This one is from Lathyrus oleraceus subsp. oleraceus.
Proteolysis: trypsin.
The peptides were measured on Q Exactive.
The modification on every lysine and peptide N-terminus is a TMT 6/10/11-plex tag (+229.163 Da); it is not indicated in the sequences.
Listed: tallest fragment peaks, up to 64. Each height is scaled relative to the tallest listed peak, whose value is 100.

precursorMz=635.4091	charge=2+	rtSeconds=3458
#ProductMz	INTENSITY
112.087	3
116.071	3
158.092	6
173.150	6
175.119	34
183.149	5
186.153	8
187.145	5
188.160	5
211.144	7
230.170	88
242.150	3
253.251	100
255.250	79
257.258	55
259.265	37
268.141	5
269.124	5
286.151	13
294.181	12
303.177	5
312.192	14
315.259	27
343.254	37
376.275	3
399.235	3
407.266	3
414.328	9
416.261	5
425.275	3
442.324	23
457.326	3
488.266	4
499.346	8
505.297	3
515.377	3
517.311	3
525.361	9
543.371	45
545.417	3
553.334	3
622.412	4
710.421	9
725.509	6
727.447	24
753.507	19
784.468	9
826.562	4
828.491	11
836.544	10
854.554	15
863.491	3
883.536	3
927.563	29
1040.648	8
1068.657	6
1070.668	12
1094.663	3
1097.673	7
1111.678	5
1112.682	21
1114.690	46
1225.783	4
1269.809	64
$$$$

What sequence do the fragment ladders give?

A neutral mass of 1268.804 Da follows from the precursor at m/z 635.4091 with charge 2+.

y series | from C-terminus | start H2O + H+ (19.018):
y1 175.119: +156.101 = R
y2 303.177: +128.058 = Q
y3 416.261: +113.084 = L/I
y4 517.311: +101.050 = T
y6 727.447: +210.136 = a mass that would fit L/I + P
y7 828.491: +101.044 = T
y8 927.563: +99.072 = V
Subtracting the last y ion from MH+: 342.25 = L/I with the terminal +229.16

b series from the N-terminal end, starting value H+ (1.007):
b1 343.254: +342.247 = L/I with the terminal +229.16
b2 442.324: +99.070 = V
b3 543.371: +101.047 = T
b5 753.507: +210.136 = a mass that would fit L/I + P
b6 854.554: +101.047 = T
Last b ion to whole peptide (MH+, less water): 397.25 = a gap that this step does not resolve

So far the sequence reads LVT<gap 210.136>TLQR, with masses in place of the unread parts. Mass does not tell L from I, so L stands for either.

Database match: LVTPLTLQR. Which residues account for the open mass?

PL accounts for the 210.136 gap (calc. 210.137).
Whole peptide: calculated 1268.802 Da, measured 1268.804.

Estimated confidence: 99%
Assignments: 112.087: imm. R-NH3 | 158.092: y1-NH3+ | 175.119: y1+ | 230.170: intact tag | 286.151: y2-NH3+ | 294.181: internal TPL-H2O | 303.177: y2+ | 312.192: internal TPL | 315.259: a1+ | 343.254: b1+ | 399.235: y3-NH3+ | 414.328: a2+ | 416.261: y3+ | 425.275: internal PLTL | 442.324: b2+ | 515.377: a3+ | 517.311: y4+ | 525.361: b3-H2O+ | 543.371: b3+ | 553.334: internal PLTLQ | 622.412: b4-H2O+ | 710.421: y6-NH3+ | 725.509: a5+ | 727.447: y6+ | 753.507: b5+ | 826.562: a6+ | 828.491: y7+ | 836.544: b6-H2O+ | 854.554: b6+ | 927.563: y8+ | 1269.809: parent+